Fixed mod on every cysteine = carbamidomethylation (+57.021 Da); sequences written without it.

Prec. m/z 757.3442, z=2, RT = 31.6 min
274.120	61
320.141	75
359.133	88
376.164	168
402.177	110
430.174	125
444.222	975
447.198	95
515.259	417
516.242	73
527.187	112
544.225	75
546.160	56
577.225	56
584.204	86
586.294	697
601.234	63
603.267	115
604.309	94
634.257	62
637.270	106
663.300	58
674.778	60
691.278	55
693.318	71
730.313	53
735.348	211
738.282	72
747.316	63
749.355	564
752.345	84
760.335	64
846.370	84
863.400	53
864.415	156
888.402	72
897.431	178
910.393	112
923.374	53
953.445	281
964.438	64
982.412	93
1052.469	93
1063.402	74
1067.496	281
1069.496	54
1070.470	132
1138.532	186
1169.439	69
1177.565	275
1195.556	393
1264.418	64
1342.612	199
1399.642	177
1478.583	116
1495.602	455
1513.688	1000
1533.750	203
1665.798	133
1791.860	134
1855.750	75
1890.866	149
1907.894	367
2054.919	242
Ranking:
1) NGFGANGFYAAPGDR (0.99)
Mods: none
Elemental formula: C67H92N20O21
Calculated monoisotopic mass: 1512.6746 Da
Error: -0.5 ppm
Backbone bonds with an ion: 10 of 14
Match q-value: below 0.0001
Peak identities:
274.120	61 "?"
320.141	75 "?"
359.133	88 "b4-NH3"
376.164	168 "b4"
402.177	110 "?"
430.174	125 "b5-NH3"
444.222	975 "y4"
447.198	95 "b5"
515.259	417 "y5"
516.242	73 "?"
527.187	112 "?"
544.225	75 "b6-NH3"
546.160	56 "?"
577.225	56 "?"
584.204	86 "?"
586.294	697 "y6"
601.234	63 "b7-NH3"
603.267	115 "?"
604.309	94 "?"
634.257	62 "?"
637.270	106 "?"
663.300	58 "y13-NH3 2+"
674.778	60 "?"
691.278	55 "?"
693.318	71 "?"
730.313	53 "?"
735.348	211 "?"
738.282	72 "?"
747.316	63 "b8-H2O"
749.355	564 "y7"
752.345	84 "?"
760.335	64 "?"
846.370	84 "?"
863.400	53 "?"
864.415	156 "?"
888.402	72 "?"
897.431	178 "?"
910.393	112 "b9-H2O"
923.374	53 "?"
953.445	281 "y9"
964.438	64 "?"
982.412	93 "b10-NH3"
1052.469	93 "b11-H2O"
1063.402	74 "?"
1067.496	281 "y10"
1069.496	54 "?"
1070.470	132 "b11"
1138.532	186 "y11"
1169.439	69 "?"
1177.565	275 "?"
1195.556	393 "y12"
1264.418	64 "?"
1342.612	199 "y13"
1399.642	177 "y14"
1478.583	116 "?"
1495.602	455 "?"
1513.688	1000 "parent"
1533.750	203 "?"
1665.798	133 "?"
1791.860	134 "?"
1855.750	75 "?"
1890.866	149 "?"
1907.894	367 "?"
2054.919	242 "?"
Likely interfering peptide: DTFDQMGKPAVSMQMNSQGAK [z=3] - y6 (604.31), y7 (735.35), b6 (738.28), y8 (863.40), y15 (1533.75)

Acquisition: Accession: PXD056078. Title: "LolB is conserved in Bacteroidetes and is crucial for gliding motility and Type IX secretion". Origin (species): Flavobacterium johnsoniae. Enzyme: trypsin. What were the spectra measured on? timsTOF Pro.